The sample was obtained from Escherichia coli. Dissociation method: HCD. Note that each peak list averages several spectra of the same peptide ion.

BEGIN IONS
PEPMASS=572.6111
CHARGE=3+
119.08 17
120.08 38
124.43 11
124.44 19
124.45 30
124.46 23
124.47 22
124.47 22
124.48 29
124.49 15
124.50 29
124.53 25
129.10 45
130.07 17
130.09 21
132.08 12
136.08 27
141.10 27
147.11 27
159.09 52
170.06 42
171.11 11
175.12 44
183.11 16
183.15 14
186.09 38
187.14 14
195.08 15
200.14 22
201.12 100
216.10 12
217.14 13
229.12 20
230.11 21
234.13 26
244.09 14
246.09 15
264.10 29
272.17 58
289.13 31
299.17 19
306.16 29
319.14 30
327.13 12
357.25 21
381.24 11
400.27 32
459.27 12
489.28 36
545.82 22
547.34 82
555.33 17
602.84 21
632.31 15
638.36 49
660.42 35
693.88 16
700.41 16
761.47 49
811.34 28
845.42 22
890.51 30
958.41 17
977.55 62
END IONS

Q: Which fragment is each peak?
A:
175.12: y1
272.17: y2
400.27: y3
547.34: y4
660.42: y5
761.47: y6
381.24: y6²⁺
890.51: y7
977.55: y8
489.28: y8²⁺
545.82: y9²⁺
602.84: y10²⁺
638.36: y11²⁺
693.88: y12-NH3²⁺
299.17: internal-ANL
120.08: imm(F)

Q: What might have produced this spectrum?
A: {"MT(ph)QANLSETLFKPR": "99%"}

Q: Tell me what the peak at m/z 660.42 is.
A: Ion: y5. m/z: 660.42. Corresponds to the last 5 residues (LFKPR), charge 1+.